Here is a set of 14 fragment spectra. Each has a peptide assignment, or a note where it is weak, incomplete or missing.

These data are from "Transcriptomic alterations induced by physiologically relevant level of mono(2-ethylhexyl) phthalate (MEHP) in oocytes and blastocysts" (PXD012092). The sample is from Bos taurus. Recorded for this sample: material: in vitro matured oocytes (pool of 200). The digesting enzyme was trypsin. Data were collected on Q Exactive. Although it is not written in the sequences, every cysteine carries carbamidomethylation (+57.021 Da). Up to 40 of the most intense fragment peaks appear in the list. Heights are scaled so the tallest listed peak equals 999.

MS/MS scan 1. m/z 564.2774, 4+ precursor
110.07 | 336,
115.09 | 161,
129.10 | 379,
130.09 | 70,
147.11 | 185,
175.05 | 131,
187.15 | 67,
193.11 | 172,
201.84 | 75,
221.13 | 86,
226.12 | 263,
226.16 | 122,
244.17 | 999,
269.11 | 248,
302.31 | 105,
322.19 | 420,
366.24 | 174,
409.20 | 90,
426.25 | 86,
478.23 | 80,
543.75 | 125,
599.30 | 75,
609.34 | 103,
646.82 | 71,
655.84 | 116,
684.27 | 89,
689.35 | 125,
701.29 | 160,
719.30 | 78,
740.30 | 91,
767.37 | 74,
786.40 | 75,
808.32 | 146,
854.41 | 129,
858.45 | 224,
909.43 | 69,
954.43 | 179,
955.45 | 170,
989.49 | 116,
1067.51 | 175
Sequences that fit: {"EMKESNPQLTIESDHRDPK": 0.90}
Elemental formula: C93H152N28O35S | Theoretical neutral mass: 2253.0696 Da | Intensity explained: 41% | Protein: NACHT domain-containing protein (A0A3Q1MRD1) | Observed mass: 2253.080 Da | Residues whose order the peaks leave open: E1-N6, P7-Q8, T10-E12, S13-D17
Annotation: 147.11 is y1; 244.17 is y2; 854.41 is y7; 599.30 is y10^2; 655.84 is y11^2; 719.30 is b6; 129.10 is y1-H2O; 130.09 is y1-NH3; 226.16 is y2-H2O; 701.29 is b6-H2O; 409.20 is DHR internal; 110.07 is H immonium

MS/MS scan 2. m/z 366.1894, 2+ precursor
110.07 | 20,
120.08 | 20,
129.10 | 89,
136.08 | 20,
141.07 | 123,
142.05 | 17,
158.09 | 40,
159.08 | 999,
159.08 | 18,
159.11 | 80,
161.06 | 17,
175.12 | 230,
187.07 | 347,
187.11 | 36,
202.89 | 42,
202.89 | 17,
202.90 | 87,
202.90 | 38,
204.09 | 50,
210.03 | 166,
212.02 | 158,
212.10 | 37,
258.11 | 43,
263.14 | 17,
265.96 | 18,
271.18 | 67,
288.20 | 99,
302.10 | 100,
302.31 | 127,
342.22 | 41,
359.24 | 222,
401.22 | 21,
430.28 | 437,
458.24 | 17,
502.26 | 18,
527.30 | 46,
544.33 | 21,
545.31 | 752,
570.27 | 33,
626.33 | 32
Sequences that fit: {"DADAALR": 0.98}
Elemental formula: C29H50N10O12 | Theoretical neutral mass: 730.3610 Da | Intensity explained: 72% | Protein: NLR family pyrin domain containing 8 (NLRP8, E1BL33) | Observed mass: 730.364 Da | Residues whose order the peaks leave open: D1-A2
Annotation: 175.12 is y1; 288.20 is y2; 359.24 is y3; 430.28 is y4; 545.31 is y5; 187.07 is b2; 302.10 is b3; 158.09 is y1-NH3; 271.18 is y2-NH3; 342.22 is y3-NH3; 527.30 is y5-H2O; 159.08 is a2; 258.11 is ADA internal

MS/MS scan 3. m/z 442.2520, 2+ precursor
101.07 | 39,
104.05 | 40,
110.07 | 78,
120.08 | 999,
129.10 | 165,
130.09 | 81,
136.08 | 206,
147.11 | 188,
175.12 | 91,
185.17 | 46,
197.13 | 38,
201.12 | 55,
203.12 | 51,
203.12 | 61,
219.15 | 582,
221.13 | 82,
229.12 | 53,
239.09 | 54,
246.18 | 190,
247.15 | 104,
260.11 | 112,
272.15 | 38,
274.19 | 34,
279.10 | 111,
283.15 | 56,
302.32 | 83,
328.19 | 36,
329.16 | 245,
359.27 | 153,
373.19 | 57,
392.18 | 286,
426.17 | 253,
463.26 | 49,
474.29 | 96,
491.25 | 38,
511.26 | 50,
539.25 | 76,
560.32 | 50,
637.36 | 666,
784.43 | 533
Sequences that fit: {"VFYDLVK": 0.99}
Elemental formula: C44H66N8O11 | Theoretical neutral mass: 882.4851 Da | Intensity explained: 78% | Protein: 2-oxoglutarate dehydrogenase-like, mitochondrial (OGDHL, A0A3Q1MWU4) | Observed mass: 882.489 Da | Residues whose order the peaks leave open: none
Annotation: 147.11 is y1; 246.18 is y2; 359.27 is y3; 474.29 is y4; 637.36 is y5; 784.43 is y6; 247.15 is b2; 129.10 is y1-H2O; 130.09 is y1-NH3; 219.15 is a2; 201.12 is DL-CO internal; 229.12 is DL internal; 279.10 is YD internal; 328.19 is DLV internal; 392.18 is YDL internal; 426.17 is FYD internal; 491.25 is YDLV internal; 539.25 is FYDL internal; 120.08 is F immonium; 136.08 is Y immonium

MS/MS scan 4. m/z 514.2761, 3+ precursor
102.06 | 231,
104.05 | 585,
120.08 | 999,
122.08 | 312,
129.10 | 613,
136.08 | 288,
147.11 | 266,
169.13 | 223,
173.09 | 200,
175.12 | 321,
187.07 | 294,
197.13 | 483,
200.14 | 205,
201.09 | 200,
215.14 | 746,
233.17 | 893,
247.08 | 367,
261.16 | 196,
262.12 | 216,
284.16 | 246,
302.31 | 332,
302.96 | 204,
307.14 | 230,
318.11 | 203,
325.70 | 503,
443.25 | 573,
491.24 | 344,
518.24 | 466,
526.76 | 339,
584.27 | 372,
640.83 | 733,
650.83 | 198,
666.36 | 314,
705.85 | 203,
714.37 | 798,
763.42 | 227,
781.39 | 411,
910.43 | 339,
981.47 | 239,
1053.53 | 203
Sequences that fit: {"IFNLELRHPNCK": 0.99}
Elemental formula: C68H109N21O18S | Theoretical neutral mass: 1539.7980 Da | Intensity explained: 39% | Protein: NLR family pyrin domain containing 14 (NLRP14, A0A3Q1LRH3) | Observed mass: 1539.806 Da | Residues whose order the peaks leave open: N3-L4, E5-H8, P9-N10
Annotation: 147.11 is y1; 307.14 is y2; 518.24 is y4; 1053.53 is y8; 640.83 is y10^2; 714.37 is y11^2; 261.16 is b2; 129.10 is y1-H2O; 705.85 is y11-NH3^2; 233.17 is a2; 102.06 is E immonium; 120.08 is F immonium

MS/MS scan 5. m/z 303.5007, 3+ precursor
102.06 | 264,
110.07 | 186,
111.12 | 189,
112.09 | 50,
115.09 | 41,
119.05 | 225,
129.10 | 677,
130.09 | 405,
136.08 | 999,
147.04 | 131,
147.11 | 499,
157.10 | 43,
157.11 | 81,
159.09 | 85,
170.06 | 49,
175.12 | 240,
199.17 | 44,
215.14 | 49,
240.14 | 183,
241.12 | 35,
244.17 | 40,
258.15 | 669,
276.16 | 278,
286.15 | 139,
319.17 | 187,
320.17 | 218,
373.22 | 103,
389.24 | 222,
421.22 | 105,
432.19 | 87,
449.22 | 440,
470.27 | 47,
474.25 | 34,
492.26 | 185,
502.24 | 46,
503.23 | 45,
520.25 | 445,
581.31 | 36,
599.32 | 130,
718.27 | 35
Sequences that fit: {"YREALEK": 0.99}
Elemental formula: C40H65N11O13 | Theoretical neutral mass: 907.4763 Da | Intensity explained: 74% | Protein: Superoxide dismutase [Mn], mitochondrial (SOD2, P41976) | Observed mass: 907.480 Da | Residues whose order the peaks leave open: none
Annotation: 147.11 is y1; 276.16 is y2; 389.24 is y3; 373.22 is y6^2; 320.17 is b2; 449.22 is b3; 520.25 is b4; 129.10 is y1-H2O; 130.09 is y1-NH3; 258.15 is y2-H2O; 432.19 is b3-NH3; 502.24 is b4-H2O; 503.23 is b4-NH3; 421.22 is a3; 492.26 is a4; 286.15 is RE internal; 470.27 is REAL internal; 102.06 is E immonium; 112.09 is R-NH3 immonium; 136.08 is Y immonium

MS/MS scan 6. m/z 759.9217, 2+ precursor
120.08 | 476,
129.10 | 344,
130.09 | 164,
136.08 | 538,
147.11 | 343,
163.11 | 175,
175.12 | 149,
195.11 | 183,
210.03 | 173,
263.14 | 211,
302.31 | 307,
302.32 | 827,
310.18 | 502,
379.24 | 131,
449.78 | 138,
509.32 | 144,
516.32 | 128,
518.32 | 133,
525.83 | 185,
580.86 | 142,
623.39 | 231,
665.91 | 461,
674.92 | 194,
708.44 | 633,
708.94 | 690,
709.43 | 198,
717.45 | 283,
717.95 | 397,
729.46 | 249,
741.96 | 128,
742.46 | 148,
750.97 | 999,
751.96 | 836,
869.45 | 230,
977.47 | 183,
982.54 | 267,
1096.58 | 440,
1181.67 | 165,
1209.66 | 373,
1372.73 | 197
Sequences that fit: {"[+42.0106]-ANSLRGEVLNLYK": 0.90}
Elemental formula: C67H111N19O21 | Theoretical neutral mass: 1517.8202 Da | Intensity explained: 28% | Protein: Electron transfer flavoprotein regulatory factor 1 (ETFRF1, Q0VCR0) | Observed mass: 1517.829 Da | Residues whose order the peaks leave open: A1-V8
Annotation: 147.11 is y1; 310.18 is y2; 869.45 is b8; 982.54 is b9; 1096.58 is b10; 1209.66 is b11; 1372.73 is b12; 129.10 is y1-H2O; 130.09 is y1-NH3; 1181.67 is a11; 136.08 is Y immonium

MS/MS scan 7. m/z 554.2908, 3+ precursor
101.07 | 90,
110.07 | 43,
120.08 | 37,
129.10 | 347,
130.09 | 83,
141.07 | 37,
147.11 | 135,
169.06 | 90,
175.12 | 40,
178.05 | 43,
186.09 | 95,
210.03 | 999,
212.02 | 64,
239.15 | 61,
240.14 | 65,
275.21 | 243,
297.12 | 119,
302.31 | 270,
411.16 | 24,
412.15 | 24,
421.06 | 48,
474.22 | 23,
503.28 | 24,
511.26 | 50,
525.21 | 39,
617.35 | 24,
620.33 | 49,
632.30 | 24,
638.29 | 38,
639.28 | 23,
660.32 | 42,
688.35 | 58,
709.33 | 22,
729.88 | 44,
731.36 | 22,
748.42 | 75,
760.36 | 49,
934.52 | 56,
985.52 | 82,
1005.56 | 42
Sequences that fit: {"QGQDNLASVKETDKK": 0.99}
Elemental formula: C68H117N21O27 | Theoretical neutral mass: 1659.8428 Da | Intensity explained: 45% | Protein: Endoplasmic reticulum resident protein 29 (ERP29, P81623) | Observed mass: 1659.851 Da | Residues whose order the peaks leave open: Q1-G2, Q3-L6, S8-V9, E11-D13
Annotation: 147.11 is y1; 275.21 is y2; 620.33 is y5; 748.42 is y6; 934.52 is y8; 1005.56 is y9; 503.28 is y9^2; 186.09 is b2; 129.10 is y1-H2O; 130.09 is y1-NH3; 729.88 is y13-NH3^2; 169.06 is b2-NH3; 297.12 is b3-NH3; 411.16 is b4-H2O; 412.15 is b4-NH3; 525.21 is b5-H2O; 638.29 is b6-H2O; 639.28 is b6-NH3; 709.33 is b7-H2O; 101.07 is a1; 474.22 is KETD internal

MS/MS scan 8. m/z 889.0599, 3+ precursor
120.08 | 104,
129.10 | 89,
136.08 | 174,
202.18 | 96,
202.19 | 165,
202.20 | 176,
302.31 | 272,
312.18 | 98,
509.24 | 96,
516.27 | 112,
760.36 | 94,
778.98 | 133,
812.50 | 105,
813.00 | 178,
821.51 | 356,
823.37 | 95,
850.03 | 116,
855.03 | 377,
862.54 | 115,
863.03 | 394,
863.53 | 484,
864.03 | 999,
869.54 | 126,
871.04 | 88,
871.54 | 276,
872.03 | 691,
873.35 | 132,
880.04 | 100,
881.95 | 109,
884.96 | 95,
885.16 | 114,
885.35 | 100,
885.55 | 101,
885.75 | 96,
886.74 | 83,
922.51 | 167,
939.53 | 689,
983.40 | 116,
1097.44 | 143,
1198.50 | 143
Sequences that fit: {"GPDAFRFENVNGYTNCCFGFHR": 0.90}
Elemental formula: C117H161N35O34S2 | Theoretical neutral mass: 2664.1387 Da | Intensity explained: 12% | Protein: Asparagine synthetase [glutamine-hydrolyzing] (ASNS, Q1LZA3) | Observed mass: 2664.158 Da | Residues whose order the peaks leave open: G1-Y13, C17-F18, G19-F20, H21-R22
Annotation: 312.18 is y2; 516.27 is y4; 823.37 is y6; 983.40 is y7; 1097.44 is y8; 1198.50 is y9; 120.08 is F immonium; 136.08 is Y immonium

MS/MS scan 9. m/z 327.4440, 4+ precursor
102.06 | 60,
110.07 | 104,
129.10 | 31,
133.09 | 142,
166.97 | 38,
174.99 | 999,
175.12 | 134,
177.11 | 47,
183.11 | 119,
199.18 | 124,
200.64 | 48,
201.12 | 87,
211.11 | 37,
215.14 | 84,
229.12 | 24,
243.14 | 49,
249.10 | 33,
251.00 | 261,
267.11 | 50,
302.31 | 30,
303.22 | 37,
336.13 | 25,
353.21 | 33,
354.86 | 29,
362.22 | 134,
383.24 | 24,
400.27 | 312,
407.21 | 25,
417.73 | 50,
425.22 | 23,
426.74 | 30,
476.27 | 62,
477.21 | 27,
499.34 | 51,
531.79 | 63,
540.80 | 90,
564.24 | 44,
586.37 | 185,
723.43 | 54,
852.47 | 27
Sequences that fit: {"LIEVEHSVPKR": 0.99}
Elemental formula: C58H99N17O17 | Theoretical neutral mass: 1305.7405 Da | Intensity explained: 52% | Protein: Insulin like growth factor 2 mRNA binding protein 3 (IGF2BP3, A0AAA9S0Y0) | Observed mass: 1305.747 Da | Residues whose order the peaks leave open: none
Annotation: 175.12 is y1; 303.22 is y2; 400.27 is y3; 200.64 is y3^2; 499.34 is y4; 586.37 is y5; 723.43 is y6; 362.22 is y6^2; 852.47 is y7; 426.74 is y7^2; 476.27 is y8^2; 540.80 is y9^2; 383.24 is y3-NH3; 353.21 is y6-H2O^2; 417.73 is y7-H2O^2; 531.79 is y9-H2O^2; 199.18 is a2; 201.12 is EV-CO internal; 211.11 is EV-H2O internal; 215.14 is IE-CO internal; 229.12 is EV internal; 243.14 is IE internal; 249.10 is EH-H2O internal; 267.11 is EH internal; 102.06 is E immonium; 110.07 is H immonium

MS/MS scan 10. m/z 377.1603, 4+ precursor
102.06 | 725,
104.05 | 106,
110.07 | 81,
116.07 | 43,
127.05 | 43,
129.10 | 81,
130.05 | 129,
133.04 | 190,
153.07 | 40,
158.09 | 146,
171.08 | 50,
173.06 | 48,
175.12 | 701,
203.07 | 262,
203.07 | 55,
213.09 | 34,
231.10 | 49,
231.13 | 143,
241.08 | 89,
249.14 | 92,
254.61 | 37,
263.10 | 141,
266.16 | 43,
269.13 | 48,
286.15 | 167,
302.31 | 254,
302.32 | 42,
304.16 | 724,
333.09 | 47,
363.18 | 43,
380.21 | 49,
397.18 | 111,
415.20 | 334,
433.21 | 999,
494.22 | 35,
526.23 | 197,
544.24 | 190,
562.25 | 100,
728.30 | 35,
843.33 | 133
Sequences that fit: {"KHNMCGDTEEER": 0.99}
Elemental formula: C57H92N20O24S2 | Theoretical neutral mass: 1504.6035 Da | Intensity explained: 74% | Protein: Glutathione S-transferase (GSTM3, Q2KIV8) | Observed mass: 1504.612 Da | Residues whose order the peaks leave open: K1-H2, M4-G6
Annotation: 175.12 is y1; 304.16 is y2; 433.21 is y3; 562.25 is y4; 266.16 is b2; 380.21 is b3; 728.30 is b6; 843.33 is b7; 158.09 is y1-NH3; 286.15 is y2-H2O; 415.20 is y3-H2O; 544.24 is y4-H2O; 249.14 is b2-NH3; 363.18 is b3-NH3; 494.22 is b4-NH3; 173.06 is GD internal; 213.09 is TE-H2O internal; 231.10 is TE internal; 333.09 is CGD internal; 102.06 is E immonium; 104.05 is M immonium; 110.07 is H immonium; 133.04 is C(cam) immonium

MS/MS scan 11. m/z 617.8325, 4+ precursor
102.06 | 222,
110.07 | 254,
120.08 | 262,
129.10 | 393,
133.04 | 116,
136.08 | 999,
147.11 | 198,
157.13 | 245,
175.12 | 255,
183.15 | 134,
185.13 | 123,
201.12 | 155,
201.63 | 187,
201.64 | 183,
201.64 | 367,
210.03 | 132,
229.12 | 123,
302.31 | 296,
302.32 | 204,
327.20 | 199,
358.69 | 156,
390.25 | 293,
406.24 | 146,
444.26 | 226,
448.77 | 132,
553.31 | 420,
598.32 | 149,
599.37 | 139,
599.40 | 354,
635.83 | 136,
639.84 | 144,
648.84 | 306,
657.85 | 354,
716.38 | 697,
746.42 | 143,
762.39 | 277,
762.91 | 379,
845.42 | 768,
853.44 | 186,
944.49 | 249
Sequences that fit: {"IRLEAYHTQTTPLVEYYSKR": 0.90}
Elemental formula: C112H174N30O33 | Theoretical neutral mass: 2467.2860 Da | Intensity explained: 57% | Protein: Adenylate kinase 2, mitochondrial (AK2, P08166) | Observed mass: 2467.301 Da | Residues whose order the peaks leave open: I1-Y6, H7-T11, P12-L13, S18-K19
Annotation: 175.12 is y1; 390.25 is y3; 553.31 is y4; 716.38 is y5; 358.69 is y5^2; 845.42 is y6; 944.49 is y7; 746.42 is b6; 657.85 is b11^2; 762.91 is b13^2; 853.44 is y14-NH3^2; 598.32 is b10-H2O^2; 648.84 is b11-H2O^2; 201.12 is VE-CO internal; 229.12 is VE internal; 102.06 is E immonium; 110.07 is H immonium; 136.08 is Y immonium

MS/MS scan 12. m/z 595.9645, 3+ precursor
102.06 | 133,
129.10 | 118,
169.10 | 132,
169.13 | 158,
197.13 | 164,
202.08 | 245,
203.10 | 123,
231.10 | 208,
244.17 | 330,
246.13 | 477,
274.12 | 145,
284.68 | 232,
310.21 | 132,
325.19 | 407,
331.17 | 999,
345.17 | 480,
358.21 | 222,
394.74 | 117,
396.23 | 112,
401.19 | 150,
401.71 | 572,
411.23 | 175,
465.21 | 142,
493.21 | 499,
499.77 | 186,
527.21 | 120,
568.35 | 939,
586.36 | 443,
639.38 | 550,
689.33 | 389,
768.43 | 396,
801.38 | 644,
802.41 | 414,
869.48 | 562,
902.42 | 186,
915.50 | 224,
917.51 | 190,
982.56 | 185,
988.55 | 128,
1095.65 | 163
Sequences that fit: {"CIPALESITPANEDQK": 0.60, "anything else": 0.40}
Observed mass: 1784.872 Da
Annotation: 801.38 is y7; 401.19 is y7^2; 902.42 is y8; 274.12 is b2; 129.10 is y1-H2O; 246.13 is a2; 102.06 is E immonium

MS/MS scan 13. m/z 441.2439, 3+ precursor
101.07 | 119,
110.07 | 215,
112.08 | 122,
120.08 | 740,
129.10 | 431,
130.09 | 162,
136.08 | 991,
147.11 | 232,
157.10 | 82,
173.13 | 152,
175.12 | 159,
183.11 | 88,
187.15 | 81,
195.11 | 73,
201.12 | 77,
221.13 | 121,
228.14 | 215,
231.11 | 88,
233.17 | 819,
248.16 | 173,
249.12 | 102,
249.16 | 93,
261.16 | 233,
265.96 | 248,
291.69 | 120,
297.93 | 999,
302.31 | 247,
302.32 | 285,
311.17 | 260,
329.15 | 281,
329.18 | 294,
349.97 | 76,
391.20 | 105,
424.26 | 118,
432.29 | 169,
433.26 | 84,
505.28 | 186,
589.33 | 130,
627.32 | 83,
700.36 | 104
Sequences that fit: {"LNTIYQNNLTK": 0.99}
Elemental formula: C58H96N16O19 | Theoretical neutral mass: 1320.7038 Da | Intensity explained: 35% | Observed mass: 1320.710 Da | Residues whose order the peaks leave open: L1-N2, I4-Q6, N7-L9
Annotation: 147.11 is y1; 248.16 is y2; 589.33 is y5; 228.14 is b2; 329.18 is b3; 129.10 is y1-H2O; 130.09 is y1-NH3; 700.36 is y6-NH3; 311.17 is b3-H2O; 424.26 is b4-H2O; 101.07 is Q immonium; 136.08 is Y immonium

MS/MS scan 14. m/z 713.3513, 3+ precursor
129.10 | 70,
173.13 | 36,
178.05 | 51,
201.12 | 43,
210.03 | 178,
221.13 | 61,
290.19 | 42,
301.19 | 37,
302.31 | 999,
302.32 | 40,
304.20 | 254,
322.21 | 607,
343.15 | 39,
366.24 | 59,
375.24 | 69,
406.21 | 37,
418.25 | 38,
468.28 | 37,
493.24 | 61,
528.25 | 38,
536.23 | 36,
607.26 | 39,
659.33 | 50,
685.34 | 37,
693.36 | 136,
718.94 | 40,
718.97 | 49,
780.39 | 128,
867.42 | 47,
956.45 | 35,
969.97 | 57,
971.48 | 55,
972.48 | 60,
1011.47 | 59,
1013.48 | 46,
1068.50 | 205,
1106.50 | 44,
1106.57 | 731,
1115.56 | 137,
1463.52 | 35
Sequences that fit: {"LSCAARPSAGVGGSSSSLSSGSR": 0.90}
Elemental formula: C83H144N30O34S | Theoretical neutral mass: 2137.0182 Da | Intensity explained: 20% | Protein: E3 ubiquitin-protein ligase COP1 (COP1, A2VE77) | Observed mass: 2137.032 Da | Residues whose order the peaks leave open: L1-S2, C3-R6, P7-G10, G13-S14, S17-L18, S20-R23
Annotation: 406.21 is y4; 493.24 is y5; 693.36 is y7; 780.39 is y8; 867.42 is y9; 1011.47 is y11; 1068.50 is y12; 201.12 is b2; 659.33 is b6; 971.48 is b10; 343.15 is b3-H2O; 173.13 is a2; 972.48 is b10+i